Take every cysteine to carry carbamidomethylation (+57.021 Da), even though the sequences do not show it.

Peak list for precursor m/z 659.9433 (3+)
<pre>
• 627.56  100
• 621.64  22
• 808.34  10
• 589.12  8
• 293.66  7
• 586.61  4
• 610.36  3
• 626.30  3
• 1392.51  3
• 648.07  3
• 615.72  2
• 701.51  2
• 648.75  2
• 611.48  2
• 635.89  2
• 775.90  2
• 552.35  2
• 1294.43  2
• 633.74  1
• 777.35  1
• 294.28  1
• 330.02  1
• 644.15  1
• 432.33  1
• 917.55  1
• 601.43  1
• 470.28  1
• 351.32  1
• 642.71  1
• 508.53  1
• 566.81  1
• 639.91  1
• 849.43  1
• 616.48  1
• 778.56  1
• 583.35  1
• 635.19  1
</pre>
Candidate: DFSRSDS[Phospho]SVSEDGPKER
How sure: fair, 70%
Other candidates: DFSRSDSS[Phospho]VSEDGPKER, speculative, 10%; DFSRS[Phospho]DSSVSEDGPKER, speculative, 10%; DFS[Phospho]RSDSSVSEDGPKER, speculative, 5%
Precursor neutral mass: 1976.808 Da
Fragment assignments (top candidate):
| m/z | ion |
|---|---|
| 586.61 | y5 |
| 293.66 | y5++ |
| 701.51 | y6 +D |
| 917.55 | y8 +SE |
| 621.64 | y16+++ |
| 1392.51 | b12 |
| 589.12 | y16-H3PO4+++ |
| 648.07 | b12-H3PO4++ |
| 627.56 | p-H3PO4+++ |

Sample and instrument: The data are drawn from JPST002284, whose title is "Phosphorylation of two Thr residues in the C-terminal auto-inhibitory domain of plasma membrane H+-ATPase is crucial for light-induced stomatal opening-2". The sample originates from Arabidopsis thaliana. Digestion enzyme: trypsin. The data come from LTQ Orbitrap. Expect fragment mass errors of up to 0.5 m/z.